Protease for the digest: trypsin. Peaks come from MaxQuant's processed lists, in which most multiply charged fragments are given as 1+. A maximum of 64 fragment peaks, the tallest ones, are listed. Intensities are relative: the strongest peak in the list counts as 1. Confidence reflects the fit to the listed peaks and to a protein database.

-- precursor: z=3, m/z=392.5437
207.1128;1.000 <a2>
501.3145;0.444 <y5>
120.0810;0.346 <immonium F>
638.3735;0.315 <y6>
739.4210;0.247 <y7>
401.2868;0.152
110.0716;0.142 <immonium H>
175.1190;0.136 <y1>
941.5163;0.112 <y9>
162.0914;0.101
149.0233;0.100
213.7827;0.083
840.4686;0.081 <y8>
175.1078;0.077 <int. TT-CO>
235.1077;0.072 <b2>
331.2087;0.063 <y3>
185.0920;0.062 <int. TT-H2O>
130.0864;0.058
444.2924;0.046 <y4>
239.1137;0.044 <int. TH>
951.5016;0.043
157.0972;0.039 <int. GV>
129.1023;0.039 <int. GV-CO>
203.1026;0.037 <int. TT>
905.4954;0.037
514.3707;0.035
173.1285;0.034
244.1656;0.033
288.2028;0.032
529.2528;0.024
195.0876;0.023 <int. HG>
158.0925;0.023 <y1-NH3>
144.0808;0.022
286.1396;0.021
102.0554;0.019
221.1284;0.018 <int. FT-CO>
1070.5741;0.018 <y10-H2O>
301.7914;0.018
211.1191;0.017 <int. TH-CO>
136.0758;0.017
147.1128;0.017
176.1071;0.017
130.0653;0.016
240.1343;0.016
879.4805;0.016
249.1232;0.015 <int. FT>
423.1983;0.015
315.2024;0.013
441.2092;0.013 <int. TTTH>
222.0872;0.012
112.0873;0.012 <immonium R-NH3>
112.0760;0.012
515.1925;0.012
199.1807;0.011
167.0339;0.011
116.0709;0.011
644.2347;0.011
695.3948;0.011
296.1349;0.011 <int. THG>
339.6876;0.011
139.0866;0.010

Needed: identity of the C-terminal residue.
R = arginine.

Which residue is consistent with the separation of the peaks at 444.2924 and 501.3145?
The separation is 57.0221, consistent with glycine (G) at residue mass 57.0215.

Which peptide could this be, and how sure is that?
SFTTTHGLGVR [confident]

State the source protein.
4-hydroxyphenylpyruvate dioxygenase (LOC104220829, A0A1U7VUP9, Nicotiana sylvestris), residues 128 to 138.

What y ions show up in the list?
y1, y3, y4, y5, y6, y7, y8 and y9.

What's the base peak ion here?
That peak, m/z 207.1128, is a2: the first 2 residues (SF), charge 1+, minus CO.

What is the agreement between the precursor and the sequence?
Using the theoretical m/z of 392.5438, one obtains an error of -0.2 ppm.